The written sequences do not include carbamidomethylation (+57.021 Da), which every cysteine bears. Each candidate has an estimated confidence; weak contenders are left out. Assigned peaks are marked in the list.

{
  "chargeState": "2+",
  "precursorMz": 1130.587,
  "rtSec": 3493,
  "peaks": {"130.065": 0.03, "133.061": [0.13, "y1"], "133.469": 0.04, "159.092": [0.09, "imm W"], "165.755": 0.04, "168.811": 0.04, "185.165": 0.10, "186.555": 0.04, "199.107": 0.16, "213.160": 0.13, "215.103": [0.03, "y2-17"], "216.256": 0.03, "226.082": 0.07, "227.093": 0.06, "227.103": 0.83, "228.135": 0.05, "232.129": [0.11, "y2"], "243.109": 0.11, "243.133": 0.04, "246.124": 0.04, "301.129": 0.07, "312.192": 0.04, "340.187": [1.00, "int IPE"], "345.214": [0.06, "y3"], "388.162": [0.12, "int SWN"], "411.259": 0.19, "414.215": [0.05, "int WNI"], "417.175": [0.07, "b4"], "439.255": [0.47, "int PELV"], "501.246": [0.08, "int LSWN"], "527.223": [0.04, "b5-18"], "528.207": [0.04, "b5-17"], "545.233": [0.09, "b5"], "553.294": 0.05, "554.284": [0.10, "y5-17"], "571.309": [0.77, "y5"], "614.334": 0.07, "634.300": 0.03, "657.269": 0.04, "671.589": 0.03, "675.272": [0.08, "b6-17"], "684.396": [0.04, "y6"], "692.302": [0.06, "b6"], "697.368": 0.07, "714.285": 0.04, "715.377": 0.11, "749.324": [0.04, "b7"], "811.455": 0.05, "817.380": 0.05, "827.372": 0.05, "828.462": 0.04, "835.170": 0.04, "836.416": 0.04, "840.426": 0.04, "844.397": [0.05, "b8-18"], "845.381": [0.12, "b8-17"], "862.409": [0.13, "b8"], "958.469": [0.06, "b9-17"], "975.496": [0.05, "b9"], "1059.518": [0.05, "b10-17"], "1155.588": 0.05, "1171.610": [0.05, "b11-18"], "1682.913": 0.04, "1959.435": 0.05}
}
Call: SSQNQFGILTLSWNIPELVN (very strong)
Modified residues: none
Chemical formula: C102H158N26O32
Explained intensity: 57%
Residues whose order the peaks leave open: S1-N4, T10-N14, P16-E17

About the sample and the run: The sample was obtained from Homo sapiens. The sample: strain: TC-71; material: extracellular vesicles from cell culture medium; health: Ewing sarcoma; medium: IMDM with 10% vesicle-depleted fetal bovine serum; time: 24 h conditioning; extract: RIPA lysate, tryptic digest. The protease here was trypsin. The peptides were measured on Q Exactive.